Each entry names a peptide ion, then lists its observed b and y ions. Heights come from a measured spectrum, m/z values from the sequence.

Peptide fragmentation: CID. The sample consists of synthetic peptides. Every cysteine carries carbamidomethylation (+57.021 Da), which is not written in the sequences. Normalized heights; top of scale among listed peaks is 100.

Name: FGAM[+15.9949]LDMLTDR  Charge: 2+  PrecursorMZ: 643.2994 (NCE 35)
205.097	8	b2
276.134	14	b3
290.146	5	y2
318.163	4	y5++
375.676	2	y6++
391.194	23	y3
423.170	15	b4
432.218	3	y7++
504.278	27	y4
505.736	14	y8++
536.254	19	b5
541.254	19	y9++
569.765	11	y10++
635.318	100	y5
651.281	7	b6
750.345	62	y6
782.321	9	b7
863.429	49	y7
895.405	11	b8
996.453	7	b9
1010.465	21	y8
1081.502	4	y9
1111.480	7	b10
1138.523	9	y10

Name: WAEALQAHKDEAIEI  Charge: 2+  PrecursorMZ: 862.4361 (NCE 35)
258.124	1	b2
261.145	1	y2
374.229	2	y3
387.166	4	b3
445.266	1	y4
454.225	1	b8++
458.203	4	b4
513.267	1	y9++
518.272	1	b9++
571.287	7	b5
574.308	4	y5
575.786	1	b10++
577.296	1	y10++
633.838	1	y11++
640.307	6	b11++
669.357	4	y12++
675.826	28	b12++
689.335	1	y6
699.346	6	b6
732.367	86	b13++
733.878	10	y13++
769.396	9	y14++
770.383	5	b7
796.889	100	b14++
817.430	12	y7
907.442	10	b8
954.489	9	y8
1025.526	11	y9
1035.537	6	b9
1150.564	4	b10
1153.585	5	y10
1266.669	3	y11
1279.607	9	b11
1337.706	3	y12
1350.644	10	b12
1463.728	8	b13
1466.749	1	y13
1592.770	1	b14

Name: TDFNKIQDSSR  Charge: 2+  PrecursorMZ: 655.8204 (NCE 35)
217.082	5	b2
262.151	11	y2
296.638	1	y5++
349.183	69	y3
353.180	1	y6++
360.190	1	b6++
364.150	6	b3
417.227	28	y7++
424.219	1	b7++
464.210	22	y4
474.249	12	y8++
478.193	9	b4
481.733	2	b8++
525.249	1	b9++
547.783	79	y9++
592.269	84	y5
605.297	12	y10++
606.288	13	b5
705.353	100	y6
719.372	26	b6
833.448	30	y7
847.431	8	b7
947.490	16	y8
962.458	82	b8
1049.490	1	b9
1094.559	5	y9
1136.522	4	b10
1209.586	1	y10

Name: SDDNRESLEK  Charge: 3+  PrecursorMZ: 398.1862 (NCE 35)
147.113	3	y1
195.123	1	y3++
203.066	18	b2
276.155	2	y2
294.622	2	b5++
303.161	1	y5++
318.093	6	b3
359.144	4	b6++
381.211	9	y6++
389.239	17	y3
402.660	1	b7++
432.136	1	b4
438.233	34	y7++
459.202	1	b8++
476.271	6	y4
495.746	100	y8++
523.723	2	b9++
553.260	26	y9++
588.237	1	b5
605.314	2	y5
717.280	1	b6
761.415	1	y6
804.312	1	b7
875.458	1	y7
917.396	1	b8

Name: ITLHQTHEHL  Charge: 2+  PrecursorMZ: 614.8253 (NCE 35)
215.139	1	b2
269.161	11	y2
297.174	1	b5++
328.223	1	b3
347.698	1	b6++
382.688	1	y6++
398.203	6	y3
416.227	1	b7++
451.217	25	y7++
465.282	10	b4
480.749	3	b8++
507.759	44	y8++
535.262	48	y4
549.278	100	b9++
558.283	93	y9++
593.341	18	b5
636.310	16	y5
694.388	7	b6
764.369	18	y6
831.447	10	b7
901.427	19	y7
960.490	25	b8
1014.512	6	y8
1097.549	1	b9
1115.559	1	y9

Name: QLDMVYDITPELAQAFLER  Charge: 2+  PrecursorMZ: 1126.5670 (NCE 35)
357.177	1	b3
417.246	2	y3
488.217	1	b4
538.790	1	y9++
564.314	4	y4
587.286	4	b5
587.317	4	y10++
635.351	5	y5
694.383	1	y12++
750.349	4	b6
763.410	7	y6
833.428	2	y14++
834.447	9	y7
865.376	5	b7
882.962	1	y15++
947.531	4	y8
948.482	5	y16++
978.460	14	b8
1005.996	1	y17++
1062.538	14	y18++
1076.573	1	y9
1079.508	23	b9
1173.626	100	y10
1176.561	1	b10
1274.674	70	y11
1305.603	1	b11
1387.758	13	y12
1418.687	2	b12
1489.724	2	b13
1502.785	17	y13
1617.783	1	b14
1665.848	21	y14
1688.820	1	b15
1764.917	3	y15
1835.888	1	b16
1895.957	1	y16
1948.973	1	b17

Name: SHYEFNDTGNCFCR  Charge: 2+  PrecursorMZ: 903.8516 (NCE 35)
335.150	8	y2
388.162	40	b3
447.175	1	b7++
482.218	14	y3
515.197	1	y8++
517.204	38	b4
572.219	1	y9++
583.231	1	b10++
642.249	24	y4
645.753	2	y10++
663.246	1	b11++
664.273	33	b5
710.274	1	y11++
736.780	1	b12++
756.292	15	y5
778.315	28	b6
791.806	9	y12++
813.313	52	y6
860.336	27	y13++
893.342	44	b7
914.361	100	y7
994.390	20	b8
1029.388	44	y8
1051.412	7	b9
1143.431	73	y9
1165.454	15	b10
1290.499	74	y10
1325.485	10	b11
1419.542	64	y11
1472.554	7	b12
1582.605	88	y12
1632.584	6	b13
1719.664	1	y13